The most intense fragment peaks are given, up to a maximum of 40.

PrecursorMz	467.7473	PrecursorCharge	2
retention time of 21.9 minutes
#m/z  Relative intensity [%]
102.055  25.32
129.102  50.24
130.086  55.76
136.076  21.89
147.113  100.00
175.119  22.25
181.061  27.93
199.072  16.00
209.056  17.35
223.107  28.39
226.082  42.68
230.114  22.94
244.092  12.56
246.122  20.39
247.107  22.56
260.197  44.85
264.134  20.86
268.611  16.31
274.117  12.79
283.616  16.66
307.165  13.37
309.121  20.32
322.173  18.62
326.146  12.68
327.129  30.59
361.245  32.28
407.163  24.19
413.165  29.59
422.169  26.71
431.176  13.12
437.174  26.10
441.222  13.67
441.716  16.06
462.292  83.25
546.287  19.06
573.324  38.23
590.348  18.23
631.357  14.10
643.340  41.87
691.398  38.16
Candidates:
#1 ENTQTTIK 99%
Mods: none; Theoretical neutral mass: 933.4767 Da; Share of listed intensity explained: 53%; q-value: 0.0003; Species: Homo sapiens; Precursor neutral mass: 933.480 Da; Residues whose order the peaks leave open: E1-N2
Ions assigned:
  147.113 y1
  462.292 y4
  130.086 y1-NH3
  129.102 y1-H2O
  260.197 y2
  226.082 b2-H2O
  573.324 y5-NH3
  691.398 y6
  361.245 y3
  327.129 b3-H2O
  102.055 a1
  230.114 int TQ
  590.348 y5
  244.092 b2

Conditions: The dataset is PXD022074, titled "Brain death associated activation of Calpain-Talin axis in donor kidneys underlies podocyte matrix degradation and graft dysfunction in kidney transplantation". The sample was prepared from Homo sapiens. The peptides result from digestion with trypsin. The data come from Q Exactive HF.